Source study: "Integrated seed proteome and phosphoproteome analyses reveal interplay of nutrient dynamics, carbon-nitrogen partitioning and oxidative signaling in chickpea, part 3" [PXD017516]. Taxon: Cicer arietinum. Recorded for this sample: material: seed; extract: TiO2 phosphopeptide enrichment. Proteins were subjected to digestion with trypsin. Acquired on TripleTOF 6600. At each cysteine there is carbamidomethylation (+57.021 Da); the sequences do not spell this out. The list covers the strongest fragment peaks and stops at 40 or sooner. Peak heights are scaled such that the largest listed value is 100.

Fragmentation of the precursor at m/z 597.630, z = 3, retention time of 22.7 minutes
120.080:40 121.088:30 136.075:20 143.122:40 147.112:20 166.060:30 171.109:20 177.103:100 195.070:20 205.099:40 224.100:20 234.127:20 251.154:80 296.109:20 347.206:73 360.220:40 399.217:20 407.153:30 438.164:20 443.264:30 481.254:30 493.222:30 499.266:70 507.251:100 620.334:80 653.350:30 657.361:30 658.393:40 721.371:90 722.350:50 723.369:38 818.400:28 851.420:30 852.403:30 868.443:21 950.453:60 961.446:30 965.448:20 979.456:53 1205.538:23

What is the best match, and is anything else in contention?
IHFTPGSTNDTIM[+15.9949]GGVK (confidence 0.99)

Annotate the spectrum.
120.080: imm(F), 147.112: y1, 251.154: b2, 360.220: y4, 481.254: b4-H2O, 499.266: b4, 507.251: y5, 620.334: y6, 653.350: b6, 722.350: b7-H2O, 818.400: y8-H2O, 950.453: y9

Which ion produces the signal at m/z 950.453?
m/z 950.453 is identified as y9, representing the last 9 residues (NDTIMGGVK), charge 1+.

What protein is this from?
Albumin-2-like (LOC101512722, A0A3Q7K771), residues 197 to 213.

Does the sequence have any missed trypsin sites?
None.

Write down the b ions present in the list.
b2, b4 and b6.